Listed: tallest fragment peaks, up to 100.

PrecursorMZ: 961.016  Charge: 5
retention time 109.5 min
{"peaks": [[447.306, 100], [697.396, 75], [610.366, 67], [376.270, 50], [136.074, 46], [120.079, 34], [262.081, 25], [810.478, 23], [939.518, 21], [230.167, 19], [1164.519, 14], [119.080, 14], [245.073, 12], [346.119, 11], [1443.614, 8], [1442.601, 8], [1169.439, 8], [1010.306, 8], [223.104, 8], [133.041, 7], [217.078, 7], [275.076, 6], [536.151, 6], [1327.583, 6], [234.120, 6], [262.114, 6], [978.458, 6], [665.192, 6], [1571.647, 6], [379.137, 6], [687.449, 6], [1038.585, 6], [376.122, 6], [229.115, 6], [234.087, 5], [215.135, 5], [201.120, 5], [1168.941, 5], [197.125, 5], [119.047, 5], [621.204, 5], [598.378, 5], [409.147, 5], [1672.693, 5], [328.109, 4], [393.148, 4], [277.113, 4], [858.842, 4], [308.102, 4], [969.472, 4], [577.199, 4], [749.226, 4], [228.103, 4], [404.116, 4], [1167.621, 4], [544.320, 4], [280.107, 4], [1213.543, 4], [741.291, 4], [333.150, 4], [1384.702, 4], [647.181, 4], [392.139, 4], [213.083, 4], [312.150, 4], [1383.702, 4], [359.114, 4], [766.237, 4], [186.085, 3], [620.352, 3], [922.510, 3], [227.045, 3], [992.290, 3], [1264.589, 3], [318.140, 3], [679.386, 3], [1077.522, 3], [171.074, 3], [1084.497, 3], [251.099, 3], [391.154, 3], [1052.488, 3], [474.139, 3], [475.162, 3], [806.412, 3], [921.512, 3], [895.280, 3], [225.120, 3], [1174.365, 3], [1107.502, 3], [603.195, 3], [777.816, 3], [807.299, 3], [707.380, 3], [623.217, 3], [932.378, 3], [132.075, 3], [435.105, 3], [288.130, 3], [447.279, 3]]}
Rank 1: TC(cam)NC(cam)ETEDYGEK(tmt)FDENDVITC(cam)FANFETDEVELSYAK(tmt)
ID confidence: 0.99
Explained intensity: 80%; Bond coverage: 19 of 35; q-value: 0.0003; Residues the ladder does not order: T1-C2, Y9-K12, D14-D17, V18-E26, T27-D28
Labelled peaks: F immonium (120.079) | C(cam) immonium (133.041) | Y immonium (136.074) | int AN (186.085) | int IT-H2O (197.125) | int LS (201.120) | int IT (215.135) | int TD (217.078) | int SY-CO (223.104) | int EV (229.115) | tag ion (230.167) | a2 (234.087) | int NF-CO (234.120) | int ED (245.073) | int SY (251.099) | b2 (262.081) | int NF (262.114) | int C(cam)N (275.076) | int FE (277.113) | int C(cam)F-CO (280.107) | int C(cam)F (308.102) | int TED-H2O (328.109) | int FAN (333.150) | int TED (346.119) | int DEN (359.114) | b3 (376.122) | y1 (376.270) | int C(cam)FA (379.137) | int NFE (391.154) | int FDE (392.139) | int NC(cam)E (404.116) | int TC(cam)F (409.147) | int C(cam)NC(cam) (435.105) | y2 (447.306) | int DEND (474.139) | int ETED (475.162) | b4 (536.151) | int GEK(tmt) (544.320) | y3 (610.366) | int K(tmt)FD (620.352) | b5-H2O (647.181) | b5 (665.192) | y4-H2O (679.386) | y4 (697.396) | int YGEK(tmt) (707.380) | b6 (766.237) | y5 (810.478) | b12 2+ (858.842) | b7 (895.280) | y6-H2O (921.512) | b13 2+ (932.378) | y6 (939.518) | b8-H2O (992.290) | b8 (1010.306) | y7 (1038.585) | y8 (1167.621) | b17 2+ (1168.941) | b17 2+ iso1 (1169.439) | y28 3+ (1264.589) | y10 (1383.702) | y10 iso1 (1384.702)

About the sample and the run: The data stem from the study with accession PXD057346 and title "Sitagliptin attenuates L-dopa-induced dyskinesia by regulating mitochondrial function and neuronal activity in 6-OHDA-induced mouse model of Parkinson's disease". The sample was prepared from Mus musculus. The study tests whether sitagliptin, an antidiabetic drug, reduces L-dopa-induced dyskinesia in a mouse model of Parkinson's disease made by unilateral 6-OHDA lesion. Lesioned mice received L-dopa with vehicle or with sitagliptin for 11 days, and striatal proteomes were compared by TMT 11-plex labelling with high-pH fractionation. Conditions of this sample: run type: fraction series; material: striatum; mixed conditions: vehicle + L-dopa and sitagliptin + L-dopa; fraction: fraction 05. Digestion protease: trypsin. Which instrument and fragmentation? Orbitrap Exploris 240 and HCD.